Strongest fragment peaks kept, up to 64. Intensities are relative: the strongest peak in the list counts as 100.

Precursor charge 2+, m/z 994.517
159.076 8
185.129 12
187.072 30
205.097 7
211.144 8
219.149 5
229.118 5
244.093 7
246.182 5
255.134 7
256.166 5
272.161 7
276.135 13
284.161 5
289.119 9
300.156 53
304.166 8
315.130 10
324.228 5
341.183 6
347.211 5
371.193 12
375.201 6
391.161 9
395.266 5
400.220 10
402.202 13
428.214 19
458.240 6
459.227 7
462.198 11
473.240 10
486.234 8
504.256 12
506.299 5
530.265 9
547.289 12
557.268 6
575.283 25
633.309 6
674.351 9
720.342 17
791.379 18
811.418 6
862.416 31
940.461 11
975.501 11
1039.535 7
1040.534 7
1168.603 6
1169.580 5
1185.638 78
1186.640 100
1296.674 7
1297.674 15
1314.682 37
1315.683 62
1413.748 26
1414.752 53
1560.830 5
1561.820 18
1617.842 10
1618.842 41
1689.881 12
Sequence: DALAGFVEPLIAASEEEVK
Confidence in the match: confident, 99%
PTMs: none | Chemical formula: C89H142N20O31 | Theoretical neutral mass: 1987.0150 Da | Intensity explained: 63% | Backbone bonds with an ion: 13 of 18 | Measured neutral mass: 1987.019 Da
Marked peaks:
159.08  a2
185.13  int AL
187.07  b2
205.10  int GF
211.14  int PL
229.12  int VE
246.18  y2
256.17  int ALA
272.16  a3
276.14  int AGF
300.16  b3
304.17  int GFV
324.23  int PLI
371.19  b4
375.20  int AGFV
395.27  int PLIA
400.22  a5
428.21  b5
473.24  int FVEP
547.29  a6
557.27  b6-H2O
575.28  b6
633.31  y5
674.35  b7
720.34  y6
791.38  y7
862.42  y8
975.50  y9
1168.60  y11-NH3
1185.64  y11
1186.64  y11 13C
1296.67  y12-H2O
1314.68  y12
1413.75  y13
1560.83  y14
1617.84  y15

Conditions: The sample under study is from Microbacterium sp. Experimental condition: strain: HG3. The protease here was trypsin. The instrument used was Q Exactive HF.